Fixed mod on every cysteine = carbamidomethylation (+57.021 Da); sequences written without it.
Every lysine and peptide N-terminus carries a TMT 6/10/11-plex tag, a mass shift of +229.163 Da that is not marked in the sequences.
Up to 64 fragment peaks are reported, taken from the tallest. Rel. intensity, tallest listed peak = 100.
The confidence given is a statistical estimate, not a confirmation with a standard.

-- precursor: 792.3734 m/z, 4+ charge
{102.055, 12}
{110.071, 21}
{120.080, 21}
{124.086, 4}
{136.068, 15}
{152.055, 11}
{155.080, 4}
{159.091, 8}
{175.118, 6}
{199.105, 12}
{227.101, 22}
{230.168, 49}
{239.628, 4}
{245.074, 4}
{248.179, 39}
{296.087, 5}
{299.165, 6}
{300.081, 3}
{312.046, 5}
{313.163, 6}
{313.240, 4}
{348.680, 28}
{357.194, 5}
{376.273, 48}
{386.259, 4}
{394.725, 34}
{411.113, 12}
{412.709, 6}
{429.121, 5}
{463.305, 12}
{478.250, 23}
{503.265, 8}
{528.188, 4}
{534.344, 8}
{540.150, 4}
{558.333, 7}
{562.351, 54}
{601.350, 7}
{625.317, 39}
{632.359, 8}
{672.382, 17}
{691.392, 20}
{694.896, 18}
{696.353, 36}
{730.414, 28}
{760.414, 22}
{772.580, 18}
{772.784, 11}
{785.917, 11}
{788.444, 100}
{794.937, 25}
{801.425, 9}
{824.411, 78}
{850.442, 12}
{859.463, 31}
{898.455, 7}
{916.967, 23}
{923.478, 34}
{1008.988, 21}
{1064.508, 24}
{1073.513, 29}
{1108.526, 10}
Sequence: TM[Oxidation]FAQVES[Phospho]DDEEAKNEPEWK (0.99)
Mods: oxidation on M2 and phosphorylation on S8
Chemical formula: C126[13C]12H212N28[15N]3O49PS
Error: -5.6 ppm
Matched intensity: 72%
Bond coverage: 14 of 19
Source protein: WD repeat-containing protein 70 (WDR70, Q9NW82)
Observed mass: 3165.464 Da
Residues the ladder does not order: T1-M2, E7-D9, K14-E16
Peak assignments: 102.055 immonium E | 120.080 immonium F | 159.091 immonium W | 199.105 EP-CO internal | 227.101 EP internal | 230.168 intact tag | 245.074 DE internal | 376.273 y1 | 394.725 y4++ | 478.250 b2 | 562.351 y2 | 601.350 KNE internal | 625.317 b3 | 632.359 b4-CH4SO | 672.382 EAKN internal | 691.392 y3 | 694.896 y7++ | 696.353 b4 | 730.414 y8++ | 760.414 b5-CH4SO | 788.444 y4 | 794.937 y9++ | 824.411 b5 | 850.442 y10-H2O++ | 859.463 y10++ | 916.967 y11++ | 923.478 b6 | 1008.988 y13-H3PO4++ | 1073.513 y14-H3PO4++

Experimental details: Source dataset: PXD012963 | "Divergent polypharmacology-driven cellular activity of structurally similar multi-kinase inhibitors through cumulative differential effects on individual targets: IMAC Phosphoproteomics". The sample derives from Homo sapiens. Conditions of this sample: strain: NCI-H1155; material: cells; health: lung cancer cell line; dose: 1 µM; time: 3 h; extract: IMAC phosphopeptide enrichment; tmt channels: DMSO vehicle, foretinib, cabozantinib (duplicates each). The protease here was trypsin. What were the spectra measured on? Q Exactive.